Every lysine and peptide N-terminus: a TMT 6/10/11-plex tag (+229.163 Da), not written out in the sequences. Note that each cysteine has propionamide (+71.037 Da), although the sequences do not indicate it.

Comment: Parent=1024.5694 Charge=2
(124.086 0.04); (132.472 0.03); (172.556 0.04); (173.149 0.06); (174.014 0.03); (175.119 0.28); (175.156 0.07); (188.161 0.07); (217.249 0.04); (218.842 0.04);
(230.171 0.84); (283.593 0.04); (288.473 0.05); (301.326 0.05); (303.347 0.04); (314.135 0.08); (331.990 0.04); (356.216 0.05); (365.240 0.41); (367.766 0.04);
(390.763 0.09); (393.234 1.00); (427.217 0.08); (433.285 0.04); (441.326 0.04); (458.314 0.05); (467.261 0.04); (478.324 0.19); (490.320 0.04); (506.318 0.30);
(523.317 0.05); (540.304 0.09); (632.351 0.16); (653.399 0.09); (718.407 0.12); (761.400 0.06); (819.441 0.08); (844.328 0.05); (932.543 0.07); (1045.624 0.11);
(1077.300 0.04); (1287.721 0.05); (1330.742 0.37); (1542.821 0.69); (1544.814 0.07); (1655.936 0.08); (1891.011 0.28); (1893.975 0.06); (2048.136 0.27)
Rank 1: YLPDTLLLEECGLLR [0.99]
PTMs: only the fixed ones | Error: +0.8 ppm | Matched intensity: 77% | Cleavages seen: 10 of 14 | Protein: Catechol O-methyltransferase (Comt, O88587)
What each peak is:
- y1, 175.119
- tag ion, 230.171
- int. PDT, 314.135
- int. LLE, 356.216
- a1, 365.240
- b1, 393.234
- int. LPDT, 427.217
- y4, 458.314
- a2, 478.324
- b2, 506.318
- int. PDTLL, 540.304
- y5, 632.351
- b4, 718.407
- y6, 761.400
- b5, 819.441
- b6, 932.543
- b7, 1045.624
- b9, 1287.721
- y11, 1330.742
- y13, 1542.821
- y14, 1655.936
- p, 2048.136

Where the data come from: Material from Mus musculus was analysed. The sample was digested using trypsin. The data come from LTQ Orbitrap Velos. Where isotope peaks gave a fragment's charge, it was converted to its singly charged m/z.